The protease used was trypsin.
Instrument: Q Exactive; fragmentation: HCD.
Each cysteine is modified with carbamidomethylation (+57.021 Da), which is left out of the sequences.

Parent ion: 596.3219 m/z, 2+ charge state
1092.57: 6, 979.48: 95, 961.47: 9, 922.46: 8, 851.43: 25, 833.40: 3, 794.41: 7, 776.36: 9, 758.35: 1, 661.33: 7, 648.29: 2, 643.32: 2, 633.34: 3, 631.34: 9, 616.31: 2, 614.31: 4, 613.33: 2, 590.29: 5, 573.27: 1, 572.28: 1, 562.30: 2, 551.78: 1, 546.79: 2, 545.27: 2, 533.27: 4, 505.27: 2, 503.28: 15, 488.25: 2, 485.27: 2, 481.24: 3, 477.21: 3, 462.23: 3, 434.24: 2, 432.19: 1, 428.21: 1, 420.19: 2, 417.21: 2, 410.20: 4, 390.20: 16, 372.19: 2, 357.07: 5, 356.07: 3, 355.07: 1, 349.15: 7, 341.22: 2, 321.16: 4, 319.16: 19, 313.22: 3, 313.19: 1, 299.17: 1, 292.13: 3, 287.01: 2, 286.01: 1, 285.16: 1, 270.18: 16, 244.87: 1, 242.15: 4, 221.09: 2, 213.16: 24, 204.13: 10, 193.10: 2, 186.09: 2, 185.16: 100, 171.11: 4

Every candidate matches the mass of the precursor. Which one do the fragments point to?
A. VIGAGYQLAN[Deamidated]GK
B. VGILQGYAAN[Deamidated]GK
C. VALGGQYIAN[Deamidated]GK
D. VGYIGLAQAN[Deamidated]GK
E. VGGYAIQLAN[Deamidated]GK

Candidate A. How many b and y ions match? 14 for A, 7 for B, 10 for C, 5 for D and 7 for E.

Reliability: 99%
What each peak is: y2 = 204.13, y3 = 319.16, y4 = 390.20, y5 = 503.28, y6 = 631.34, y7 = 794.41, y8 = 851.43, y9 = 922.46, y10 = 979.48, y11 = 1092.57, y11++ = 546.79, b2 = 213.16, b3 = 270.18, b4 = 341.22, y4-H2O = 372.19, y6-NH3 = 614.31, a2 = 185.16, a4 = 313.22, int(IG) = 171.11, int(GAG) = 186.09, int(GY-CO) = 193.10, int(GY) = 221.09, int(QL) = 242.15, int(YQ) = 292.13, int(IGAG) = 299.17, int(QLA) = 313.19, int(GYQ) = 349.15, int(AGYQ) = 420.19, int(QLAN[Deamidated]) = 428.21, int(GYQL) = 462.23